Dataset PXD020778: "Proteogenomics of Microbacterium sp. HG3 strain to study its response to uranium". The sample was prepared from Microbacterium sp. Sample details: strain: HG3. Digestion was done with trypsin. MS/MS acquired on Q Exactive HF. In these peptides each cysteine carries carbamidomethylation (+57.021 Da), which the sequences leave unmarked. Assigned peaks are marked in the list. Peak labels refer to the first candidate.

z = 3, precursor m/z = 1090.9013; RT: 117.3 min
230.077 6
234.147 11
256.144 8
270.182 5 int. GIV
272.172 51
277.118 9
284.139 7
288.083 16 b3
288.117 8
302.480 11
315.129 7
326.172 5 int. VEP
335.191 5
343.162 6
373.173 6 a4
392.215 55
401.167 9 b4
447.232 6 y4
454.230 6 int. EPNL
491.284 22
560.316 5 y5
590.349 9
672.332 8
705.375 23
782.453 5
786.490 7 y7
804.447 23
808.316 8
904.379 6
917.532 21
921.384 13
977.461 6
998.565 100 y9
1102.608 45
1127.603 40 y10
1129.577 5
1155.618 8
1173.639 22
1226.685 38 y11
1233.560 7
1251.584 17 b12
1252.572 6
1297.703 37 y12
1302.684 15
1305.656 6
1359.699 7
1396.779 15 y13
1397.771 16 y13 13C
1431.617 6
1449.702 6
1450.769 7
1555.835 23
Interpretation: DDGIVDIGLHSEPNLEAVVAVEPDLIISGQR
Estimated confidence: 0.90
Mods: none
Molecular formula: C142H232N38O50
Monoisotopic mass: 3269.6780 Da
Precursor mass error: +1.3 ppm
Share of listed intensity explained: 40%
Bond coverage: 11 of 30
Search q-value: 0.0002
Observed mass: 3269.682 Da
Order not shown by the fragments: D1-G3, V5-E12, P13-V18, P23-D24, S28-R31
Probable co-eluting peptide: TADAGDYNLGQELTVDGTFEAGQLVDVVGTSK (3+), giving 234.147 [y2]; 288.117 [b3]; 335.191 [y3]; 392.215 [y4]; 491.284 [y5]; 590.349 [y6]; 705.375 [y7]; 804.447 [y8]; 808.316 [b8]; 917.532 [y9]; 1102.608 [y11]; 1302.684 [y13]